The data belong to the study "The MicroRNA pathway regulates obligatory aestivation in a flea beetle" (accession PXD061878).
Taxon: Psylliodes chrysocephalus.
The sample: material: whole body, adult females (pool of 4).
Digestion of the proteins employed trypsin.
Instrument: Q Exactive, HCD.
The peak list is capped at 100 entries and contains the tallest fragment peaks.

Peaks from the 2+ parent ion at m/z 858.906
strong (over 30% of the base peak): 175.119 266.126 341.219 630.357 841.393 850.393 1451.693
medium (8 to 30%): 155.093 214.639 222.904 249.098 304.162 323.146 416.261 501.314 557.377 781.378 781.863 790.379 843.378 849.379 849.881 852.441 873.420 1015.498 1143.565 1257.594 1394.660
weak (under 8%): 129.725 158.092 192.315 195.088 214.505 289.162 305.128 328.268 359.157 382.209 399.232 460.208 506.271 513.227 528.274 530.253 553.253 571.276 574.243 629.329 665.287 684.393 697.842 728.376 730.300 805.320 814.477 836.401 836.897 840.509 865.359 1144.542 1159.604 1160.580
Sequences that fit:
- HQGHNQYAVNYMVR: 99%
Modifications: none
Formula: C74H109N25O21S
Calculated monoisotopic mass: 1715.7951 Da
Cleavages seen: 8 of 13
From protein: Filamin (PSYICH_LOCUS4462, A0A9P0GBA2)
Protein positions: 866-879
Protein's organism: Psylliodes chrysocephalus
Annotation: 158.09 -> y_1-17; 175.12 -> y_1; 195.09 -> GH internal; 249.10 -> b_2-17; 266.13 -> b_2; 323.15 -> b_3; 460.21 -> b_4; 574.24 -> b_5; 697.84 -> y_11^2+; 781.86 -> y_13-17^2+; 790.38 -> y_13^2+; 850.39 -> prec-17^2+; 852.44 -> y_7; 865.36 -> b_7; 1015.50 -> y_8; 1143.57 -> y_9; 1257.59 -> y_10; 1394.66 -> y_11; 1451.69 -> y_12